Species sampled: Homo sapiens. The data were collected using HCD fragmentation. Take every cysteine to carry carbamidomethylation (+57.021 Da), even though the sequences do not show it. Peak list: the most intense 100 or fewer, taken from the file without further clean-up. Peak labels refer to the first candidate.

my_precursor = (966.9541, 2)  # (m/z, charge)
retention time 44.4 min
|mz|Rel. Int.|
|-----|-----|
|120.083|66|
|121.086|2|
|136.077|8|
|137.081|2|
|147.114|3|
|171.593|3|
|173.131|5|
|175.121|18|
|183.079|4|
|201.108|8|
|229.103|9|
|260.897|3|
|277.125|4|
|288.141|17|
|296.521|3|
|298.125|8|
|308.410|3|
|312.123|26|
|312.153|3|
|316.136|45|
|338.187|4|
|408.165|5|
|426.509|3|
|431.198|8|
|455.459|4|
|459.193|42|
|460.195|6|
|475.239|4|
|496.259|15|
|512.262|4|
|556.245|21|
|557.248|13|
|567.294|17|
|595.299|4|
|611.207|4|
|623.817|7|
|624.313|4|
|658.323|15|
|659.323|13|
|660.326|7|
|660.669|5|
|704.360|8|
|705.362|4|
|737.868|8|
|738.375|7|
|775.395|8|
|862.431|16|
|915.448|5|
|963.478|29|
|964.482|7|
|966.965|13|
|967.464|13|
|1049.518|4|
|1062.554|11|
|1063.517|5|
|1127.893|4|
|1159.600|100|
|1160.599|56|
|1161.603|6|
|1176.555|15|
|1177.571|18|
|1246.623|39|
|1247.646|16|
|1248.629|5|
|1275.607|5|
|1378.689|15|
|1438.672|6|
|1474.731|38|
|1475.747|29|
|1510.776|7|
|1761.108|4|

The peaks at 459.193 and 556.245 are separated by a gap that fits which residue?
A difference of 97.052 is observed; it matches proline (P), residue mass 97.053.

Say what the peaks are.
175.121 y1, 338.187 y2, 496.259 y4, 567.294 y5, 704.360 y6, 775.395 y7, 862.431 y8, 963.478 y9, 1062.554 y10, 1159.600 y11, 1246.623 y12, 623.817 y12^2, 1474.731 y14, 737.868 y14^2, 183.079 b2, 312.123 b3, 459.193 b4, 556.245 b5, 431.198 a4, 966.965 parent^2, 201.108 internal PM-CO, 229.103 internal PM, 277.125 internal EF, 298.125 internal PMS-H2O, 316.136 internal PMS, 512.262 internal PMSPV, 120.083 immonium F, 136.077 immonium Y, 121.086 immonium F 13C, 460.195 b4 13C, 557.248 b5 13C, 624.313 y12^2 13C, 705.362 y6 13C, 738.375 y14^2 13C, 964.482 y9 13C, 967.464 parent^2 13C, 1160.599 y11 13C, 1161.603 y11 13C2, 1475.747 y14 13C

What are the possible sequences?
[-17.0265]-QAEFPMSPVTSAHAGTYR
Probability correct: 0.99

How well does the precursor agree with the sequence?
m/z (calc) = 966.9491; error = +5.2 ppm.

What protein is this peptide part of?
Leukocyte immunoglobulin-like receptor subfamily A member 3 (LILRA3, Q8N6C8), residues 379 to 396 (other genes whose proteins hold it: 4).

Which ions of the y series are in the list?
y1, y2, y4, y5, y6, y7, y8, y9, y10, y11, y12 and y14.

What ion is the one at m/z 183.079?
The peak at m/z 183.079 is the ion b2, which here means the first 2 residues (QA), charge 1+.